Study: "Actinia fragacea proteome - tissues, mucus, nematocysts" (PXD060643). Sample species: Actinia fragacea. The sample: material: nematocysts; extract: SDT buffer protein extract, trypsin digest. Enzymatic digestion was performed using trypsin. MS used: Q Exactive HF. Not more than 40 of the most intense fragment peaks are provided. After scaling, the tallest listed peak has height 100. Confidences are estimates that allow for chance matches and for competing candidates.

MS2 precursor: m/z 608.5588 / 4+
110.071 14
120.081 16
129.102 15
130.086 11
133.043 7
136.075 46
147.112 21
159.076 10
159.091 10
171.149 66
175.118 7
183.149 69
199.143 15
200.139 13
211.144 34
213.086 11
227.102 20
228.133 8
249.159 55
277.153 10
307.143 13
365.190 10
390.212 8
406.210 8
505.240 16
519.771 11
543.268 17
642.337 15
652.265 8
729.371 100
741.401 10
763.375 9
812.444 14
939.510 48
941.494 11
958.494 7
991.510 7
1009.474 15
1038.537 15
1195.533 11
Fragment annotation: 110.07 [imm(H)], 120.08 [imm(F)], 129.10 [y1-18], 130.09 [y1-17], 133.04 [imm(C(cam))], 147.11 [y1], 171.15 [a2], 199.14 [b2], 307.14 [y2], 406.21 [y3], 519.77 [y9^2], 543.27 [y4], 642.34 [y5], 741.40 [y6], 812.44 [y7], 1038.54 [y9]
Peptide: VVDAPIFHVNADDPEAVVHVC[+57.0215]K (prob. 90%)
Theoretical neutral mass: 2430.2002 Da; Explained intensity: 33%; Protein: 2-oxoglutarate dehydrogenase, mitochondrial (LOC116302567, A0A6P8ILR2); Protein positions: 455-476; Precursor neutral mass: 2430.206 Da